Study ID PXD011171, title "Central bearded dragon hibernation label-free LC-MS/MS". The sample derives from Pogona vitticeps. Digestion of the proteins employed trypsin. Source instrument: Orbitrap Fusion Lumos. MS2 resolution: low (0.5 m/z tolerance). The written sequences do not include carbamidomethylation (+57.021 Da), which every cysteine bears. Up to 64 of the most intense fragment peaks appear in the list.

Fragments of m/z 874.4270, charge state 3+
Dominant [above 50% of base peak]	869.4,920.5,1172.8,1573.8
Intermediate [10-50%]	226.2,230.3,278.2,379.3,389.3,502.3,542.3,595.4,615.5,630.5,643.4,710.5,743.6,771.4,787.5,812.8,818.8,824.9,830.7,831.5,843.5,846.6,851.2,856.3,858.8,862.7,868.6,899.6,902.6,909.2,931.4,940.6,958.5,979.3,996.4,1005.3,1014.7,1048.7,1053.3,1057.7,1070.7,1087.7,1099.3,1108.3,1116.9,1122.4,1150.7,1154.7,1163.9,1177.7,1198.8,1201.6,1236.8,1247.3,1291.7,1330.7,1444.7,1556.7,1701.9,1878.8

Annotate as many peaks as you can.
226.2,b2
278.2,y2
379.3,y3
389.3,b3
595.4,y5
630.5,b5
710.5,y6
743.6,b6
787.5,b13(2+)
824.9,b21(3+)
830.7,b7
868.6,precursor-H2O(3+)
920.5,y8
958.5,b8
996.4,y17(2+)
1005.3,b17-H2O(2+)
1048.7,y9
1053.3,y18(2+)
1057.7,b18(2+)
1087.7,b9
1122.4,b19(2+)
1163.9,b20-H2O(2+)
1172.8,b20(2+)
1177.7,y10
1198.8,y20(2+)
1201.6,b10
1236.8,b21(2+)
1247.3,y21(2+)
1291.7,y11
1330.7,b11
1444.7,b12
1573.8,b13
1701.9,b14
1878.8,y16

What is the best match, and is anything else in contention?
* KPYQLISQENENEKPLDSETKM	99%

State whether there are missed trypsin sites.
Yes, 1: after K21.

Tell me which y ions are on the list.
y2, y3, y5, y6, y8, y9, y10, y11, y16, y17, y18, y20 and y21.